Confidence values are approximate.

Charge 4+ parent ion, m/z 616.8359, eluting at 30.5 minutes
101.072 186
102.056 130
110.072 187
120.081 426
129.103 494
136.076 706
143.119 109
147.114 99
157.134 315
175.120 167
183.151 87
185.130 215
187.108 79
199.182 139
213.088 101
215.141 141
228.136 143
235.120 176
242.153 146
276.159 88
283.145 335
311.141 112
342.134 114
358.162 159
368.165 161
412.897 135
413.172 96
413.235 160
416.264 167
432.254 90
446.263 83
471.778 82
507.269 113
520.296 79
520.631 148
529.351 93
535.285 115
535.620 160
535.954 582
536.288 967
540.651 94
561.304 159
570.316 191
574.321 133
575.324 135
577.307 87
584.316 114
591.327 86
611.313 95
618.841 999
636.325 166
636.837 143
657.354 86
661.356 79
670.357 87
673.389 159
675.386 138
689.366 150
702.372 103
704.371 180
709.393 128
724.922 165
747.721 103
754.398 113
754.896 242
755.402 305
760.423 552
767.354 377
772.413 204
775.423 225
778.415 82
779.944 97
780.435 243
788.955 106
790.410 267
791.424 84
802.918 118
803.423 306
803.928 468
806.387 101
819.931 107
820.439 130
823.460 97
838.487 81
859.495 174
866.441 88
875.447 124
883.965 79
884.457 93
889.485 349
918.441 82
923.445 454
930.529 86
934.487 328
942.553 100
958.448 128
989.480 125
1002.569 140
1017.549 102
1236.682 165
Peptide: IQELITQEAVHTQEELADKLR
ID confidence: 90%
Modifications: none
Molecular formula: C106H178N30O37
Calculated monoisotopic mass: 2463.2969 Da
Precursor error: +7.1 ppm
Intensity explained: 11%
Cleavages seen: 8 of 20
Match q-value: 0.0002
Taxon: Acididesulfobacillus acetoxydans
Residues the ladder does not order: I1-Q2, E3-I5, A9-V10, H11-E15, L16-L20
Fragment matches: 101.072 Q immonium; 102.056 E immonium; 110.072 H immonium; 175.120 y1+; 242.153 b2+; 661.356 y11-H2O++; 670.357 y11++; 755.402 y13++; 819.931 y14++; 820.439 y14++ iso1; 866.441 b15-H2O++; 875.447 b15++; 883.965 y15++; 934.487 y16++
Further peaks fit a co-eluting peptide: ALYDLPDEAVSVQAVEK (3+), giving 147.114 y1+; 185.130 b2+; 276.159 y2+; 446.263 y4+; 574.321 y5+; 673.389 y6+; 760.423 y7+; 859.495 y8+; 930.529 y9+

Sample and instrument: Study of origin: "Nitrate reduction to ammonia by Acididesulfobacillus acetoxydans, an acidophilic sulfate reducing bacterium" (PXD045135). Biological source: Acididesulfobacillus acetoxydans. Sample details: strain: DSM 29876; material: cells; medium: anoxic basal medium with glycerol and yeast extract; time: mid-exponential phase; treatment: nitrate as electron acceptor (20 mM nitrate). Proteins were digested with trypsin. Instrument = Orbitrap Exploris 480; fragmentation = HCD.